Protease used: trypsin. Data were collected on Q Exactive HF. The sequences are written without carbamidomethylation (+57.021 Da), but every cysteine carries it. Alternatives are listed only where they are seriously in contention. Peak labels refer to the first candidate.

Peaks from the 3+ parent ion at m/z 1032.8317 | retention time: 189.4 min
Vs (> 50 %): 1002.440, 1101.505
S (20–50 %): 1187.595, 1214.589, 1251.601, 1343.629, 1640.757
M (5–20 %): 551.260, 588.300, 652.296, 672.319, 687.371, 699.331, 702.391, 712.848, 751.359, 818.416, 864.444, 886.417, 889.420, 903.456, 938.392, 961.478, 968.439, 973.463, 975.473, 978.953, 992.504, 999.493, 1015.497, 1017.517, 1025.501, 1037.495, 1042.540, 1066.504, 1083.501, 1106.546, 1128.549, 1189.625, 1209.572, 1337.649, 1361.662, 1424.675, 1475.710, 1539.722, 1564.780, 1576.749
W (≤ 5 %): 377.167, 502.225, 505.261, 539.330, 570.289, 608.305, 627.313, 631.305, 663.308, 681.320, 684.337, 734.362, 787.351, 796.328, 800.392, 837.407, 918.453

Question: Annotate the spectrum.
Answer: y3+ = 377.17, y4+ = 505.26, y5+ = 652.30, y6+ = 751.36, y7+ = 864.44, y8+ = 992.50, y9+ = 1106.55, y10++ = 627.31, y11++ = 684.34, y12+ = 1424.68, y12++ = 712.85, y13+ = 1539.72, y14+ = 1640.76, b6+ = 570.29, b7+ = 699.33, b10+ = 1002.44, b11+ = 1101.51, b11++ = 551.26, b12+ = 1214.59, b13+ = 1343.63, b13++ = 672.32, y5-CH4SO+ = 588.30, y6-CH4SO+ = 687.37, y8-NH3+ = 975.47, y10-CH4SO+ = 1189.63, y13-CH4SO+ = 1475.71, y14-CH4SO+ = 1576.75, b7-H2O+ = 681.32, b11-H2O+ = 1083.50, b13-H2O++ = 663.31

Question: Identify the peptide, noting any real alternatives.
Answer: AGSPEKETSDVIELTDGNFNQLVM[+15.9949]KDDK
Probability: 99%

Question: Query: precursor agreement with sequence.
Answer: Calculated m/z: 1032.8274; error: +4.1 ppm.

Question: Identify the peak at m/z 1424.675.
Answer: The peak at m/z 1424.675 is the ion y12+, which here means the last 12 residues (GNFNQLVMKDDK), charge 1+.

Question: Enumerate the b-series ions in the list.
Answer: b6, b7, b10, b11, b12 and b13.